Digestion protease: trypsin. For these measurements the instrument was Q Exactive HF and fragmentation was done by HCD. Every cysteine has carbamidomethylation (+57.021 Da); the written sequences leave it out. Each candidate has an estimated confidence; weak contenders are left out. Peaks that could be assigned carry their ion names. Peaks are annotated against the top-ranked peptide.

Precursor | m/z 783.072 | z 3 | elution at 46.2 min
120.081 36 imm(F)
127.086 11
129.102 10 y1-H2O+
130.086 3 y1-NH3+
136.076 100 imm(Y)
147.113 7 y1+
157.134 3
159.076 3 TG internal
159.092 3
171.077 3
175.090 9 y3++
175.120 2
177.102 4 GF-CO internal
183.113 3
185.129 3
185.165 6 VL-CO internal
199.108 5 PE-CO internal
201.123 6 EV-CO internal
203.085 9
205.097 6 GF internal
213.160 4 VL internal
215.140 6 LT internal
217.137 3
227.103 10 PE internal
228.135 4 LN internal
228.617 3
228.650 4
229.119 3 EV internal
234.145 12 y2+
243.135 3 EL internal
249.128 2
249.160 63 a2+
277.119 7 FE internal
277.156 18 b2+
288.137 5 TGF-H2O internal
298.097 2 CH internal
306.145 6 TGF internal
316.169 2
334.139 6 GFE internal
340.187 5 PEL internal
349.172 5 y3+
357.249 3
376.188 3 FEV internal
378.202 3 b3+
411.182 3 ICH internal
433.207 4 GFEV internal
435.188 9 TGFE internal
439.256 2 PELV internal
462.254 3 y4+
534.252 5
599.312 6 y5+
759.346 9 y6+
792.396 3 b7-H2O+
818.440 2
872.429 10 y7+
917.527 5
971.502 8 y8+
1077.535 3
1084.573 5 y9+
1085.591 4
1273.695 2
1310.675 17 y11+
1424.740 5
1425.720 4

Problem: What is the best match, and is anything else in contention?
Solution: {"YLTGFEVLNPELVICHLDSK": "99%"}

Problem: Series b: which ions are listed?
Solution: b2 and b3.

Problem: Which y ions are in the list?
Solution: y1, y2, y3, y4, y5, y6, y7, y8, y9 and y11.

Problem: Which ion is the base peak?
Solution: m/z 136.076 is labelled imm(Y), which refers to the immonium ion of tyrosine.

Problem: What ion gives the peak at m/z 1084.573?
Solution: Assignment for m/z 1084.573: y9+, i.e. the last 9 residues (LVICHLDSK), charge 1+.